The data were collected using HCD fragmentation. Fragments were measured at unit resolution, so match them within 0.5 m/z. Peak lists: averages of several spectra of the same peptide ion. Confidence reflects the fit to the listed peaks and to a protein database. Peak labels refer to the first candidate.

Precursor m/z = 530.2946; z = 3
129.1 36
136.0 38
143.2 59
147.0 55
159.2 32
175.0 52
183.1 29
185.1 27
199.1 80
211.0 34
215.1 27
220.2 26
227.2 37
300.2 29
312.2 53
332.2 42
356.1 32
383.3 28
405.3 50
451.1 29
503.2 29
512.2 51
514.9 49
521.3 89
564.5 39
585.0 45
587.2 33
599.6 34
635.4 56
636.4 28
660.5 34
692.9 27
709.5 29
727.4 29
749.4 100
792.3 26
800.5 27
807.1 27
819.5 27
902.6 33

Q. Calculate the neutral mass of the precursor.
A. In daltons, 1587.862, from (m/z − 1.00728) × 3.

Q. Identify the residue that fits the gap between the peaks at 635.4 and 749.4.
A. The separation is 114.0, consistent with asparagine (N) at residue mass 114.0.

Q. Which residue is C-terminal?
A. That is arginine (R).

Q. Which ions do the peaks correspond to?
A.
a2: 143.2
y1: 175.0
b3: 300.2
y4: 564.5
y5: 635.4
y5 isotope: 636.4
b8: 727.4
y6: 749.4

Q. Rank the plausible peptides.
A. VAEVGITGLNAEFLR
Probability correct: 99%

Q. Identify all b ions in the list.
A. b3 and b8.

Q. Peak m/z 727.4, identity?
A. Ion b8 is the peak at m/z 727.4: the first 8 residues (VAEVGITG), charge 1+.